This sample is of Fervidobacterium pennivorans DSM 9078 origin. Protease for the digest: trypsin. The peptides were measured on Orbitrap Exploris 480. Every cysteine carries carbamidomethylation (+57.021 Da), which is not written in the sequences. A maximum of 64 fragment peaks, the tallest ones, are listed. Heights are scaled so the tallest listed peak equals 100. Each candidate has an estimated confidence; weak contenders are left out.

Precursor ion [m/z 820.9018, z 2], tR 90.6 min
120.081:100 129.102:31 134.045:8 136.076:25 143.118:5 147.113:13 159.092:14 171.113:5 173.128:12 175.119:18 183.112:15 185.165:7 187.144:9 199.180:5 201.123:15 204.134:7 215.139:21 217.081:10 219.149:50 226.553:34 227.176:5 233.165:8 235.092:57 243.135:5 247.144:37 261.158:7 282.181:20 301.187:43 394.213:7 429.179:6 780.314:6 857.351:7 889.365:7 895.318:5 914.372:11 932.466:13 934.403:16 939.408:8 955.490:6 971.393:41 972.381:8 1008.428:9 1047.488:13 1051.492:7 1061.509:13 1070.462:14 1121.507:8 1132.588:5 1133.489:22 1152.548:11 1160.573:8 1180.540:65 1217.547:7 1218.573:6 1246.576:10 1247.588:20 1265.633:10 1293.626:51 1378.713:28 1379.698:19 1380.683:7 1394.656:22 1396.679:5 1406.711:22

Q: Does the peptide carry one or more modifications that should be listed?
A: No.

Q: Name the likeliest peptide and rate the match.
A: FVFWEARDEIITD
Estimated probability: 0.99
Runners-up: n/a

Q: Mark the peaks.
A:
134.045 → y1+
235.092 → y2+
932.466 → y8+
1061.509 → y9+
1247.588 → y10+
1394.656 → y11+
247.144 → b2+
394.213 → b3+
1051.492 → b8+
1180.540 → b9+
1293.626 → b10+
1406.711 → b11+
217.081 → y2-H2O+
219.149 → a2+
1152.548 → a9+
1265.633 → a10+
1378.713 → a11+
187.144 → int. IT-CO
199.180 → int. II-CO
215.139 → int. IT
227.176 → int. II
243.135 → int. EI
120.081 → Imm-F
159.092 → Imm-W